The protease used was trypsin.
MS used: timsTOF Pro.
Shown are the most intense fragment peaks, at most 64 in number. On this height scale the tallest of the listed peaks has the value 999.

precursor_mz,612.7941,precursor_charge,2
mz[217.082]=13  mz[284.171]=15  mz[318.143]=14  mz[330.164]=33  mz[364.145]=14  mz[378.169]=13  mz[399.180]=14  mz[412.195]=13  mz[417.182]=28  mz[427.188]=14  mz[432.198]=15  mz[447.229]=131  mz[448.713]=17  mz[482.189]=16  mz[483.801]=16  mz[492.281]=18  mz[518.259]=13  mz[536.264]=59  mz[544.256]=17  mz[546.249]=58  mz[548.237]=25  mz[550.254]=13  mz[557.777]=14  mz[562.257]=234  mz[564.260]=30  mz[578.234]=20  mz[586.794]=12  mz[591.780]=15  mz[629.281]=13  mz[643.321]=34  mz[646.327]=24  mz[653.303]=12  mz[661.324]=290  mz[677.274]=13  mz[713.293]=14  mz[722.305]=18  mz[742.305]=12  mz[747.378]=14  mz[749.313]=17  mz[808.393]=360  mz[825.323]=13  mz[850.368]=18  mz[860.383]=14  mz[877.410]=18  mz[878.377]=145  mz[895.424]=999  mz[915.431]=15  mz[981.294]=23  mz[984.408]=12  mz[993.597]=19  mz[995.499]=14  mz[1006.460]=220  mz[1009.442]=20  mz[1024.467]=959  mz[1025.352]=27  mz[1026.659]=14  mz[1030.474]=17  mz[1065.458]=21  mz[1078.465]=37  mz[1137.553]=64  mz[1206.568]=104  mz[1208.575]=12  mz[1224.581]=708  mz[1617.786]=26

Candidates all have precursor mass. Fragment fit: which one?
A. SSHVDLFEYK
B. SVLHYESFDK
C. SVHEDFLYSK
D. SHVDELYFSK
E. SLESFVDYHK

E - SLESFVDYHK.

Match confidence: very strong
Labelled peaks: [(217.082, "internal-ES"), (284.171, "y2"), (330.164, "b3"), (364.145, "internal-ESF"), (399.180, "b4-H2O"), (447.229, "y3"), (536.264, "a5"), (546.249, "b5-H2O"), (562.257, "y4"), (564.260, "b5"), (643.321, "y5-H2O"), (661.324, "y5"), (808.393, "y6"), (877.410, "y7-H2O"), (895.424, "y7"), (1006.460, "y8-H2O"), (1024.467, "y8"), (1078.465, "b9"), (1137.553, "y9"), (1224.581, "prec")]